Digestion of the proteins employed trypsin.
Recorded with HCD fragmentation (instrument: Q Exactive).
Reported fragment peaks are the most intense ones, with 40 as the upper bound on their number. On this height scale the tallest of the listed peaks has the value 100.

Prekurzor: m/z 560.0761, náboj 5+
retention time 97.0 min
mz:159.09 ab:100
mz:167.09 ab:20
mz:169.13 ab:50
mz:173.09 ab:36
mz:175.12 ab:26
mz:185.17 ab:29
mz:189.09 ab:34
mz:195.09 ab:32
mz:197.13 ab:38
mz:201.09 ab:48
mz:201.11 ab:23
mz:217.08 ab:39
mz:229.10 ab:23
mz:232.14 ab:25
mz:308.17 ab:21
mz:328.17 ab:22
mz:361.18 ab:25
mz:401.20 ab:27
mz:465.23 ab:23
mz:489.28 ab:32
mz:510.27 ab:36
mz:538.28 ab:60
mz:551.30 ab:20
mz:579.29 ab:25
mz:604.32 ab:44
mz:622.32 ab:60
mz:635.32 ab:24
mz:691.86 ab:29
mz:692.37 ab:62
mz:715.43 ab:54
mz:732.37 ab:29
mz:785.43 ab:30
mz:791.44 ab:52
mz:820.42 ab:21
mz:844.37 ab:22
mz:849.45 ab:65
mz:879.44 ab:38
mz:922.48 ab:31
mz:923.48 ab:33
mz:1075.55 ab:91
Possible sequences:
1. AGPM(ox)NKGDGIAEAWLGHPVFQDKEGR [0.90]
Mods: oxidation on M4
Bond coverage: 11 of 25
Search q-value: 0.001
Peak identities:
175.12  y1
232.14  y2
361.18  y3
489.28  y4
732.37  y6
879.44  y7
1075.55  y9
538.28  y9^2
635.32  y11^2
691.86  y12^2
820.42  y14^2
844.37  b9
551.30  b6-CH4SO
308.17  LGH internal
159.09  immonium W